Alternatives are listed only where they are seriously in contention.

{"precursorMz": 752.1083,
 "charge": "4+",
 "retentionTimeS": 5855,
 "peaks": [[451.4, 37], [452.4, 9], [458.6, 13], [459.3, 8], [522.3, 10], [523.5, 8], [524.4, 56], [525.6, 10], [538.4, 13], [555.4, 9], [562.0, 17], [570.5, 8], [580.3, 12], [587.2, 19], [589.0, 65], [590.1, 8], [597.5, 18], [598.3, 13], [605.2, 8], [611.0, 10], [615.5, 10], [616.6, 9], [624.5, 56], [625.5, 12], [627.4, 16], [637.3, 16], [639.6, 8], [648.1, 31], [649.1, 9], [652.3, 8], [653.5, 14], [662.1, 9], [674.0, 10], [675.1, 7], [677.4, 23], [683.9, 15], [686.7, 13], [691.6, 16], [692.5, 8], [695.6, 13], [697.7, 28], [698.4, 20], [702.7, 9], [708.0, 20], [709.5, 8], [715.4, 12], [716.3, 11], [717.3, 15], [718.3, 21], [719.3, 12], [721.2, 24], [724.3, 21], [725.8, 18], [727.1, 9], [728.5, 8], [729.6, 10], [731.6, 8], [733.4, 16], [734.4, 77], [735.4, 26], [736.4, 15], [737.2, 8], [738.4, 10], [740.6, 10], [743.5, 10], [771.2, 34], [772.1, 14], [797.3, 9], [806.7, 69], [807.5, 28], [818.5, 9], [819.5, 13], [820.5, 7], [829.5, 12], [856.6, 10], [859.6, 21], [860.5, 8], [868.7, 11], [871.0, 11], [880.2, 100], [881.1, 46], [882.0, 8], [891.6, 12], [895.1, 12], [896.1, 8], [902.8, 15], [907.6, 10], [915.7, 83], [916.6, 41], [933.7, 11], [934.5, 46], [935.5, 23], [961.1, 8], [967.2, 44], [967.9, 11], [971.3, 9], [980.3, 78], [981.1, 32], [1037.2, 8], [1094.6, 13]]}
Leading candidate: (tmtpro)-SYYTDLEAFAM(ox)VTAGLC(cam)HDIDHR
Est. probability: 99%
Molecular formula: C125[13C]7H198N32[15N]2O42S2
Monoisotopic mass: 3004.4020 Da
Backbone bonds with an ion: 10 of 22
Identified fragments: y11^2+ = 648.1; y13^2+ = 771.2; y14^2+ = 806.7; y15^2+ = 880.2; y16^2+ = 915.7; y17^2+ = 980.3; b2 = 555.4; b3 = 718.3; b4 = 819.5; b5 = 934.5; b12^2+ = 856.6; b3 M+1 = 719.3; b4 M+1 = 820.5; b5 M+1 = 935.5

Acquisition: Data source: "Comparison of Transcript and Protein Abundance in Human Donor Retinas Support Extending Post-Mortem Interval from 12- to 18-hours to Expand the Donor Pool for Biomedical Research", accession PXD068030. Origin (species): Homo sapiens. The proteins were cleaved with trypsin. Measured on Orbitrap Eclipse (CID). Fragment masses are of low resolution, good to about 0.5 m/z.